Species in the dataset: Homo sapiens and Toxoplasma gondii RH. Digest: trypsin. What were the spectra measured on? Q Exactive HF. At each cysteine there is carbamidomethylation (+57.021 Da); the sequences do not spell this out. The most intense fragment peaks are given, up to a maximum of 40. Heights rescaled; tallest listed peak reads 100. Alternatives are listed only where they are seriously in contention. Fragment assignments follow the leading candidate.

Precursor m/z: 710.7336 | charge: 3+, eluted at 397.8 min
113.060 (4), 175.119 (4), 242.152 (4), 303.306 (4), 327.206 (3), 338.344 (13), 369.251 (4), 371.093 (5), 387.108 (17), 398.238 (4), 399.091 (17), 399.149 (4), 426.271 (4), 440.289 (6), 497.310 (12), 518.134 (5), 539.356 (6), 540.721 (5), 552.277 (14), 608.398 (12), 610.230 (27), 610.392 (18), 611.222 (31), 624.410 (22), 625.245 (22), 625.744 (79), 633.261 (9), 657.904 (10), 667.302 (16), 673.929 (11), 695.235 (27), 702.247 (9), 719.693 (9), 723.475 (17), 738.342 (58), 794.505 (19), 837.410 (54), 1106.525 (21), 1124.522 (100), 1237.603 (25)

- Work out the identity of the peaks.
  175.119: y1
552.277: y4
667.302: y5
738.342: y6
837.410: y7
1124.522: y10
1237.603: y11
242.152: b3
426.271: b5
497.310: b6
610.392: b7
723.475: b8
794.505: b9
1106.525: y10-H2O
369.251: internal ALAL

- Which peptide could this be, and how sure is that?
  VAAALALLAVLGTEVADYVDR
Estimated probability: 99%
Alternative assignments: none found

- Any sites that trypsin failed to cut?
  None were missed.